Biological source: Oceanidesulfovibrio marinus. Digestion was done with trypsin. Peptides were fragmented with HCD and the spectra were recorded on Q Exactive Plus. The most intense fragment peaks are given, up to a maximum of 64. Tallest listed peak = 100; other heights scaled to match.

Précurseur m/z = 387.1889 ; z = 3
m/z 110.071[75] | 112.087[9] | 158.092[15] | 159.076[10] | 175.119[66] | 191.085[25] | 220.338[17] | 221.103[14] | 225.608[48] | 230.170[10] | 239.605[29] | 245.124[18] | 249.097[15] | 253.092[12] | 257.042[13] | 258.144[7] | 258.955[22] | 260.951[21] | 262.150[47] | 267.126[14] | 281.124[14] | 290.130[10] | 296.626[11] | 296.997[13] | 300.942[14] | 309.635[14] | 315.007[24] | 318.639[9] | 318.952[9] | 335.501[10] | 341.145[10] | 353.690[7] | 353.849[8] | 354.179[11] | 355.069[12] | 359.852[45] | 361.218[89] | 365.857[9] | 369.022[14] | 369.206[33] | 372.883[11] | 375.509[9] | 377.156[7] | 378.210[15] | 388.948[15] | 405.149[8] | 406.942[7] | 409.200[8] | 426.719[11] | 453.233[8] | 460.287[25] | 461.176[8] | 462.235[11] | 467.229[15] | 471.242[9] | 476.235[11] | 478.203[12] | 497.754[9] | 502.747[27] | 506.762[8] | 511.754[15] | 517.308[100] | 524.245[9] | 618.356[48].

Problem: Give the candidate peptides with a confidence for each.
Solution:
* M[+15.9949]AADHTGVVSR | 99%

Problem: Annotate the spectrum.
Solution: immonium H (110.07), immonium R-NH3 (112.09), y1-NH3 (158.09), int. TG (159.08), y1 (175.12), a2 (191.09), y2-NH3 (245.12), int. DH (253.09), int. TGV (258.14), y2 (262.15), b4-CH4SO (341.15), y3 (361.22), precursor-CH4SO^3 (365.86), y7-H2O^2 (369.21), y7^2 (378.21), y8-H2O^2 (426.72), y4 (460.29), y9-H2O^2 (462.24), y9^2 (471.24), b5-CH4SO (478.20), y10-H2O^2 (497.75), y10^2 (506.76), y5 (517.31), y6 (618.36)